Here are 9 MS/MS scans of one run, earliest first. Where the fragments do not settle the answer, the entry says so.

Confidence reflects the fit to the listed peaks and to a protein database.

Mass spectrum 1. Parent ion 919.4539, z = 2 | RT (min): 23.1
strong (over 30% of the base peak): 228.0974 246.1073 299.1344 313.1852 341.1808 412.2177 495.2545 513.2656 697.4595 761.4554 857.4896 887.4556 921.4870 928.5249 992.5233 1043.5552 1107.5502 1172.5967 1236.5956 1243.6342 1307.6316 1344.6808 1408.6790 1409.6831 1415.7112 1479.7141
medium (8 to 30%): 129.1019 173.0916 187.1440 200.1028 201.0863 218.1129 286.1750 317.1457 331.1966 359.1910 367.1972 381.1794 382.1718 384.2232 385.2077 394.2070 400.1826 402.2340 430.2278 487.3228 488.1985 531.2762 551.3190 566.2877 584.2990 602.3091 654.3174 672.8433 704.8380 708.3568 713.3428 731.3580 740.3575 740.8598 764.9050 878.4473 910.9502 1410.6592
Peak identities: y3 +SM[+15.9949]K 381.1794; y4 +K[+42.0470] 551.3190; y6 +PI 761.4554; y7 +C[+57.0215] 921.4870; y8 +A 992.5233; y9 +D 1107.5502; y10 +E 1236.5956; y11 +A 1307.6316; y11(2+) 654.3174; y12 +T 1408.6790; y12(2+) 704.8380; y13 +A 1479.7141; y13(2+) 740.3575; b3 +SGT 246.1073; b4 +I 359.1910; b5 +A 430.2278; b6 +T 531.2762; b7 +A 602.3091; b8 +E 731.3580; y1-H2O 129.1019; y4-CH4SO 487.3228; y6-CH4SO 697.4595; y7-CH4SO 857.4896; y8-CH4SO 928.5249; y9-CH4SO 1043.5552; y10-CH4SO 1172.5967; y11-CH4SO 1243.6342; y12-CH4SO 1344.6808; y12-CH4SO(2+) 672.8433; y13-CH4SO 1415.7112; y13-CH4SO(2+) 708.3568; b3-H2O 228.0974; b4-H2O 341.1808; b5-H2O 412.2177; b6-H2O 513.2656; b7-H2O 584.2990; b8-H2O 713.3428; a3 218.1129; a4 331.1966; a5 402.2340; parent-CH4SO(2+) 887.4556; AT internal 173.0916; AE internal 201.0863; TIA internal 286.1750; y13(2+) 13C 740.8598; y12 13C 1409.6831
Hits:
  SGTIATAEDAC[+57.0215]PIK[+42.0470]SM[+15.9949]K - good
Mass error: -1.6 ppm; Cleavages seen: 11 of 16; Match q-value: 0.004; Species: Phaeodactylum tricornutum; Precursor neutral mass: 1836.893 Da; Residues the ladder does not order: S1-T3, P12-I13, S15-K17

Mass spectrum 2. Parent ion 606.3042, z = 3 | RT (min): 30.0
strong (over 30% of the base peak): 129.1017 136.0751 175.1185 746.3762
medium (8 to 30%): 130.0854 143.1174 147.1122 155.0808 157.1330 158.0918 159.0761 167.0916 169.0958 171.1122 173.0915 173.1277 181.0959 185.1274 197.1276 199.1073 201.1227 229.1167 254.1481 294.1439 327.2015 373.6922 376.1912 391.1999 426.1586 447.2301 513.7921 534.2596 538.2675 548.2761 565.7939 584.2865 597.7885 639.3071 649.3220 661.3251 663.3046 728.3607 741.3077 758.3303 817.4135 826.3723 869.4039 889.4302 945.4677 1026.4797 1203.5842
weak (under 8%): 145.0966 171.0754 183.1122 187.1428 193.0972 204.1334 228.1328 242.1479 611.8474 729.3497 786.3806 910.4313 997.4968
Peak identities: y1 +R 175.1185; y4 +SGG 376.1912; y5 +A 447.2301; y6 +T 548.2761; y7 +T 649.3220; y8 +P 746.3762; y8(2+) 373.6922; y9 +A 817.4135; y11 +GA 945.4677; b2 +AT 173.0915; b8 758.3303; y1-NH3 158.0918; y8-H2O 728.3607; y8-NH3 729.3497; b2-H2O 155.0808; b3-H2O 254.1481; b8-NH3 741.3077; b10-H2O 910.4313; a2 145.0966; GLG internal 228.1328; LGA internal 242.1479
Hits:
  ATVEDANGLGAAPTTASGGR via the M+1 peak - good
Cleavages seen: 10 of 19; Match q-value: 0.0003; Species: Phaeodactylum tricornutum; Precursor neutral mass: 1815.891 Da (M+1 peak); Residues the ladder does not order: A1-T2, V3-G8, G10-A11, S17-G19

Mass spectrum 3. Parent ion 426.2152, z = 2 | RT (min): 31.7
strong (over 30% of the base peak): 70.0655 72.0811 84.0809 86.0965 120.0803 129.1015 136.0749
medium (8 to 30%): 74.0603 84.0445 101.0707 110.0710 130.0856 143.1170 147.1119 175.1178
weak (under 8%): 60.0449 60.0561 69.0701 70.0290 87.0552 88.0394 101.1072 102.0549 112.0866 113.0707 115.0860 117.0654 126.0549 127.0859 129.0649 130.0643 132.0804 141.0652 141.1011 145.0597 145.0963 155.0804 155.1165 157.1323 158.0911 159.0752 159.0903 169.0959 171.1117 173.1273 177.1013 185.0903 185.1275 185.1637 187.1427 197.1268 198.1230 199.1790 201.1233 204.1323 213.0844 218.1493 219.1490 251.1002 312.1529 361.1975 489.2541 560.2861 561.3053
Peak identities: y1 +R 175.1178; y2 +W 361.1975; y3 +Q 489.2541; y4 +A 560.2861; b2 +SG 145.0597; y1-NH3 158.0911; a1 60.0449; a2 117.0654; immonium Q-NH3 84.0445; immonium Q 101.0707; immonium R-NH3 112.0866; immonium F 120.0803; immonium W 159.0903
Hits:
  SGFAQWR - tentative
Precursor neutral mass: 850.416 Da

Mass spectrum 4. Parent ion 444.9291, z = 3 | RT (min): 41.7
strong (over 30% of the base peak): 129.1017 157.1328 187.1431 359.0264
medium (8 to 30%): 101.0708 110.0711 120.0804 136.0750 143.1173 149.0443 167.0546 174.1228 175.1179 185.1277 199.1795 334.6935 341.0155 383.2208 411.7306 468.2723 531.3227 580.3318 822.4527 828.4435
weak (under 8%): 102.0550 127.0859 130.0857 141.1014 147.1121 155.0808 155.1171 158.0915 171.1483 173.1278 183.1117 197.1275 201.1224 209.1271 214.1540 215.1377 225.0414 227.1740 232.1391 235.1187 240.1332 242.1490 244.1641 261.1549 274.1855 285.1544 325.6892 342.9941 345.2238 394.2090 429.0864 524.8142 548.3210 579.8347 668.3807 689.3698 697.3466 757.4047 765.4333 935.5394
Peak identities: y1 +R 175.1179; y2 +G 232.1391; y3 +L 345.2238; y5 +SV 531.3227; y6 +H 668.3807; y6(2+) 334.6935; y7 +P 765.4333; y7(2+) 383.2208; y8 +G 822.4527; y8(2+) 411.7306; y9 +L 935.5394; y9(2+) 468.2723; y10(2+) +L 524.8142; b2 +[+57.0215]-VQ 285.1544; b11(2+) 579.8347; y1-NH3 158.0915; y6-H2O(2+) 325.6892; y11-NH3(2+) 580.3318; a1 129.1017; GP-CO internal 127.0859; GP internal 155.0808; LL-CO internal 199.1795; QL-CO internal 214.1540; LL internal 227.1740; PH internal 235.1187; QL internal 242.1490; immonium Q 101.0708; immonium H 110.0711
Hits:
  [+57.0215]-VQLLGPHSVLGR - fair
Precursor neutral mass: 1331.765 Da

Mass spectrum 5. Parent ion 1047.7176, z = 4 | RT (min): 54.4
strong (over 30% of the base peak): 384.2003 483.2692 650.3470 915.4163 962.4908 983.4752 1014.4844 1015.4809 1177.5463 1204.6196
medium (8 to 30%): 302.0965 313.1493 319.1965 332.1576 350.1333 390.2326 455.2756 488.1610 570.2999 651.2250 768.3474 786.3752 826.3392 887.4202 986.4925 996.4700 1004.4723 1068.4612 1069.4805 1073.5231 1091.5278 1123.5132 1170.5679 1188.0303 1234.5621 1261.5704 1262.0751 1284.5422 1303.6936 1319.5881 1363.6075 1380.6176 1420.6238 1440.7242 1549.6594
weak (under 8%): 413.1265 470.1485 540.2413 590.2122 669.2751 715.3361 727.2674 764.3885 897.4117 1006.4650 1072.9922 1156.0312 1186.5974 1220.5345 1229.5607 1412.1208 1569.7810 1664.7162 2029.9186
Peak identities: y3 +ATK 319.1965; y4 +A 390.2326; y6 +PY 650.3470; y7 +N 764.3885; y9 +PT 962.4908; y10 +E 1091.5278; y11 +L 1204.6196; y12 +V 1303.6936; y13 +H 1440.7242; y14 +E 1569.7810; y18(2+) 1015.4809; y19(2+) +D 1072.9922; y20(2+) +T 1123.5132; y21(2+) +E 1188.0303; y22(2+) +F 1261.5704; y25(2+) +GED 1412.1208; b3 +FVH 384.2003; b4 +V 483.2692; b5 +S 570.2999; b7 +TD 786.3752; b8 +E 915.4163; b9 +V 1014.4844; b10 +Y 1177.5463; b11 +G 1234.5621; b12 +E 1363.6075; b13 +G 1420.6238; b14 +E 1549.6594; b15 +D 1664.7162; y10-H2O 1073.5231; y11-H2O 1186.5974; y18-CH4SO(2+) 983.4752; y18-H2O(2+) 1006.4650; y21-CH4SO(2+) 1156.0312; y22-CH4SO(2+) 1229.5607; b8-H2O 897.4117; b9-H2O 996.4700; a4 455.2756; a8 887.4202; a9 986.4925; GED internal 302.0965; PTN internal 313.1493; PYA internal 332.1576; YGE internal 350.1333; PM[+15.9949]SEE internal 590.2122; PM[+15.9949]SEEH internal 727.2674; y22(2+) 13C 1262.0751
Hits:
  FVHVSTDEVYGEGEDFETDPM[+15.9949]SEEHVLEPTNPYAATK via the M+2 peak - good
  FVHVSTDEVYGEGEDFETDP[+15.9949]MSEEHVLEPTNPYAATK via the M+2 peak - speculative
Localization is not certain.
Cleavages seen: 26 of 36; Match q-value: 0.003; Species: Phaeodactylum tricornutum; Precursor neutral mass: 4186.841 Da (M+2 peak); Residues the ladder does not order: F1-H3, T6-D7, P20-E23, P29-T30, P32-Y33, A35-K37

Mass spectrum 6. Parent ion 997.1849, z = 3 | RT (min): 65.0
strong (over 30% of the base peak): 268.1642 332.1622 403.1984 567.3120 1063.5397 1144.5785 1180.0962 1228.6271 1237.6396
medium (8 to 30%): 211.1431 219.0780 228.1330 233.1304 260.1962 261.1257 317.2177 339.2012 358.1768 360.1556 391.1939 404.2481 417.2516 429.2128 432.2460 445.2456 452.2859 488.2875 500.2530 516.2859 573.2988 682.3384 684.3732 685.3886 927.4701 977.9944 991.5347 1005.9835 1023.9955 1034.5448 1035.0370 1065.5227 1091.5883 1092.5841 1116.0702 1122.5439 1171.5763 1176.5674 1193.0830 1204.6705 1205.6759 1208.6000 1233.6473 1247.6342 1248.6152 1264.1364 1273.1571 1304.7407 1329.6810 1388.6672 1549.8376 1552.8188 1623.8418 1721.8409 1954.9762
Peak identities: none made
Hits: no peptide assigned
Precursor neutral mass: 2988.533 Da

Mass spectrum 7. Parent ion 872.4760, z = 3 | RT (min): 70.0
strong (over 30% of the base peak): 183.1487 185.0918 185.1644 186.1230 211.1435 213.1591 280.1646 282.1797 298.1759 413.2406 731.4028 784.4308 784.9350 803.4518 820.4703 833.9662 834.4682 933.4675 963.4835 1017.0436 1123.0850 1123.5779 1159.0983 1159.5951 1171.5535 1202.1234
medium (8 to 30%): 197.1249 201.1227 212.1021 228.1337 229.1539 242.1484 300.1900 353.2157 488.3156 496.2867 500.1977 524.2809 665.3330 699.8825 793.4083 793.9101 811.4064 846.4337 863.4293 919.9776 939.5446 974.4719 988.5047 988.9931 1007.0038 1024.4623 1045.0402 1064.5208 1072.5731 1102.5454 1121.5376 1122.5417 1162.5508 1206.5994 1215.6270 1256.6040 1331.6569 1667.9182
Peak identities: y4 488.3156; y6 +QD 731.4028; y7 +D 846.4337; y8 +S 933.4675; y10 +C[+57.0215]L 1206.5994; y17(2+) 1017.0436; y19(2+) +PD 1123.0850; y21(2+) +SA 1202.1234; b2 +VL 213.1591; b3 +S 300.1900; b19(2+) 1064.5208; y3-H2O(2+) 186.1230; b3-H2O 282.1797; b4-H2O 353.2157; a2 185.1644; y19(2+) 13C 1123.5779
Hits:
  VLSAPDYRPLILAC[+57.0215]LSDQDVTIR - good
Mass error: +10.4 ppm; Cleavages seen: 9 of 22; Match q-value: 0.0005; Species: Phaeodactylum tricornutum; Precursor neutral mass: 2614.406 Da; Residues the ladder does not order: V1-L2, P5-D6, Y7-A13, C14-L15, Q18-D19, V20-R23

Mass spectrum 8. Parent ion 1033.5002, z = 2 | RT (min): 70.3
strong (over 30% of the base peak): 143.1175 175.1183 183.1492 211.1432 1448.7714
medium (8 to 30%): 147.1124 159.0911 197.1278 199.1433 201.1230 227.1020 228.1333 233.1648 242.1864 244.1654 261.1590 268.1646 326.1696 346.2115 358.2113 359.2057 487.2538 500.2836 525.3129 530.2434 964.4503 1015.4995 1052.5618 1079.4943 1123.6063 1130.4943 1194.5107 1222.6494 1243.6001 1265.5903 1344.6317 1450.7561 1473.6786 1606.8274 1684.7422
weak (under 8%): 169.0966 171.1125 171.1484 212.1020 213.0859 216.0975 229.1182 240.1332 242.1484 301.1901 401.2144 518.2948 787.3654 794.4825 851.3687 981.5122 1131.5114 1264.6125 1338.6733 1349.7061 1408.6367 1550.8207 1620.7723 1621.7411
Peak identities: y1 +R 175.1183; y8 851.3687; y9 +L 964.4503; y11 +DD 1194.5107; y13 +TL 1408.6367; y15 +FE 1684.7422; b2 +VA 171.1125; b3 +P 268.1646; y3-CH4SO 359.2057; y8-CH4SO 787.3654; y13-CH4SO 1344.6317; y14-CH4SO 1473.6786; a2 143.1175
Hits:
  VAPLFETLDDLNGAADTM[+15.9949]R via the M+1 peak - good
Cleavages seen: 8 of 18; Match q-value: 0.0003; Species: Phaeodactylum tricornutum; Precursor neutral mass: 2064.986 Da (M+1 peak); Residues the ladder does not order: V1-A2, F5-E6, T7-L8, N12-M18

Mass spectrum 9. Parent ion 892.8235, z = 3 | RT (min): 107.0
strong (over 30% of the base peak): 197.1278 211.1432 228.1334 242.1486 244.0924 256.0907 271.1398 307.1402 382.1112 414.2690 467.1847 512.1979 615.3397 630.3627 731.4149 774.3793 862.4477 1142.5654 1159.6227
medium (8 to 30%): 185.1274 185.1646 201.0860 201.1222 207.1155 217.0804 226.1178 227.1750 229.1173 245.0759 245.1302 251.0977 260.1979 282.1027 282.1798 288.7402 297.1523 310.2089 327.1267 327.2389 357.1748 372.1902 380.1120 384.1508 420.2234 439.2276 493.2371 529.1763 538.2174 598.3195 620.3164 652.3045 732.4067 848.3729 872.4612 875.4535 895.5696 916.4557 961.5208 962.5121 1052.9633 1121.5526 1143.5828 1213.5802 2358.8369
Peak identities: y2 +C[+57.0215]K 307.1402; y3 +L 420.2234; y5 +PL 630.3627; y6 +T 731.4149; y7 +M 862.4477; y8 +V 961.5208; b3 +GNV 271.1398
Hits:
  GNVALSVLMTTATTLGAIVMTPLLC[+57.0215]K via the M+1 peak - good
Cleavages seen: 7 of 25; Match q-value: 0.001; Species: Phaeodactylum tricornutum; Precursor neutral mass: 2675.449 Da (M+1 peak); Residues the ladder does not order: G1-V3, A4-I18, P22-L23, C25-K26

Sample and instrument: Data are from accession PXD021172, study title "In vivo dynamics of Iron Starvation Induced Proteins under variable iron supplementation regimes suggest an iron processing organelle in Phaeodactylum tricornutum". Taxonomy: Phaeodactylum tricornutum. Sample conditions: material: cells. Cleavage enzyme: trypsin. Mass spectrometer used: Q Exactive Plus.